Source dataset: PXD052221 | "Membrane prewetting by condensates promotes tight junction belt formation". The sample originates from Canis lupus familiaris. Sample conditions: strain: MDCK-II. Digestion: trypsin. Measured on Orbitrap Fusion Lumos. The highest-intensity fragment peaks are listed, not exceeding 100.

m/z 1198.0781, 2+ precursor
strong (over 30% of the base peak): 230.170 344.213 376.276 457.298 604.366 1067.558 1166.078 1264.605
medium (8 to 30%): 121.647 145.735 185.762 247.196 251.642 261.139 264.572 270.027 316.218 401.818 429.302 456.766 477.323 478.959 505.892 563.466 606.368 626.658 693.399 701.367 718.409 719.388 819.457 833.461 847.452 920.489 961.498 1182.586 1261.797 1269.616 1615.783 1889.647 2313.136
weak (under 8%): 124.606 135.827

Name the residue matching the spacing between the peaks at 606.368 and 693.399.
The residue matching the gap of 87.031 is serine (S), residue mass 87.032.

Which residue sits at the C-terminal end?
Lysine (K)

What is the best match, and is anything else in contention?
(+229.16)-NIFNENTSDFSGM(+15.99)SETK(+229.16) (firm, 99%)

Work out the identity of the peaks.
- y1, 376.276
- y2, 477.323
- y3, 606.368
- y4, 693.399
- b1, 344.213
- b2, 457.298
- b3, 604.366
- b4, 718.409
- b5, 847.452
- b6, 961.498
- b9, 1264.605
- y6-64, 833.461
- y7-64, 920.489
- y8-64, 1067.558
- y9-64, 1182.586
- y10-64, 1269.616
- a1, 316.218
- a2, 429.302
- a5, 819.457
- prec-64(2+), 1166.078
- tag ion, 230.170

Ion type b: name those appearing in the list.
b1, b2, b3, b4, b5, b6 and b9.

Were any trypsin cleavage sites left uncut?
Zero missed sites.